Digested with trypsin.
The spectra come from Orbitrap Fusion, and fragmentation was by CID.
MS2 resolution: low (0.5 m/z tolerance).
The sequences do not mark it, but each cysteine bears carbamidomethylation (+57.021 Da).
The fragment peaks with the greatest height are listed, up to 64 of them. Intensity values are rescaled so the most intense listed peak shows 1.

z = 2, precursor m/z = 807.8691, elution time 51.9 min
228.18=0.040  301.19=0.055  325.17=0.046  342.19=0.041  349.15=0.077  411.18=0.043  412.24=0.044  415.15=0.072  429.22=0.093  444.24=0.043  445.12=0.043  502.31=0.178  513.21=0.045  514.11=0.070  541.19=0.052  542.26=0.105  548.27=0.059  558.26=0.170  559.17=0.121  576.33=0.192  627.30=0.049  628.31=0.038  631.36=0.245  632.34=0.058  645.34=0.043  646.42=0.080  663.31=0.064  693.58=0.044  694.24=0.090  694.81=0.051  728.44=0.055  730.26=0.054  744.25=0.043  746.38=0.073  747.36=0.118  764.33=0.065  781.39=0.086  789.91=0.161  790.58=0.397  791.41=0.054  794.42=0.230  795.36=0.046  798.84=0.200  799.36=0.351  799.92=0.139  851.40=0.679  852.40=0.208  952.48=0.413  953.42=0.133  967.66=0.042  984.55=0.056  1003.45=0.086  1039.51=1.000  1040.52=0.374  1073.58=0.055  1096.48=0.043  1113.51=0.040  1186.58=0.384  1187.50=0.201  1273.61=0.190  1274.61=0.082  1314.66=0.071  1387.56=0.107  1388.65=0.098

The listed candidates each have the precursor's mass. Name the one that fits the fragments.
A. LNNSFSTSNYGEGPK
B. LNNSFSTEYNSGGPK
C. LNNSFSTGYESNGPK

Answer: C

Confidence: almost certain, 99%
Labelled peaks:
| m/z | ion |
|---|---|
| 228.18 | b2 |
| 301.19 | y3 |
| 325.17 | b3-17 |
| 342.19 | b3 |
| 411.18 | b4-18 |
| 412.24 | b4-17 |
| 415.15 | y4 |
| 429.22 | b4 |
| 502.31 | y5 |
| 548.27 | a5 |
| 558.26 | b5-18 |
| 576.33 | b5 |
| 631.36 | y6 |
| 632.34 | y6 M+1 |
| 645.34 | b6-18 |
| 646.42 | b6-17 |
| 663.31 | b6 |
| 694.24 | y13^2 |
| 746.38 | b7-18 |
| 747.36 | b7-17 |
| 764.33 | b7 |
| 794.42 | y7 |
| 795.36 | y7 M+1 |
| 799.36 | precursor-18^2 |
| 851.40 | y8 |
| 852.40 | y8 M+1 |
| 952.48 | y9 |
| 953.42 | y9 M+1 |
| 984.55 | b9 |
| 1039.51 | y10 |
| 1040.52 | y10 M+1 |
| 1096.48 | b10-17 |
| 1113.51 | b10 |
| 1186.58 | y11 |
| 1187.50 | y11 M+1 |
| 1273.61 | y12 |
| 1274.61 | y12 M+1 |
| 1314.66 | b12 |
| 1387.56 | y13 |
| 1388.65 | y13 M+1 |